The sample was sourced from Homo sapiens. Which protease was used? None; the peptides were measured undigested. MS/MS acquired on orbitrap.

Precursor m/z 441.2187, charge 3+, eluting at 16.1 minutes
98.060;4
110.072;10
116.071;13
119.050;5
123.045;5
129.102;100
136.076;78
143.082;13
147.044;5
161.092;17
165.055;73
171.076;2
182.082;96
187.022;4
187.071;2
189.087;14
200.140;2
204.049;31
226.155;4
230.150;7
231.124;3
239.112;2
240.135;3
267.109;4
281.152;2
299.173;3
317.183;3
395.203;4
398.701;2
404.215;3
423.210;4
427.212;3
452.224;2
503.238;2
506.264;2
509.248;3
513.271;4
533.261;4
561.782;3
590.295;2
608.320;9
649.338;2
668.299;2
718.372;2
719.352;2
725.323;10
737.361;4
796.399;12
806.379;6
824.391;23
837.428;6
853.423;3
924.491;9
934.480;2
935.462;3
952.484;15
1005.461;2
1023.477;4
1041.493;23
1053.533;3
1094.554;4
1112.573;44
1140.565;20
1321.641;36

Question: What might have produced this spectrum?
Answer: STKSEGKHEGVY [99%]

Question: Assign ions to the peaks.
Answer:
ion	m/z
y1	182.082
imm Y	136.076
a11	1112.573
p	1321.641
b10	1041.493
b11	1140.565
a2	161.092
b2	189.087
imm H	110.072
b8-H2O	837.428
b10-H2O	1023.477
b5	533.261
y7 2+	395.203
b3-H2O	299.173
b11-H2O 2+	561.782
b4	404.215
b3	317.183
y2	281.152
internal EGKH	452.224
y9 2+	503.238
b2-H2O	171.076
y9	1005.461
b7	718.372

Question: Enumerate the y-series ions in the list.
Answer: y1, y2, y7 and y9.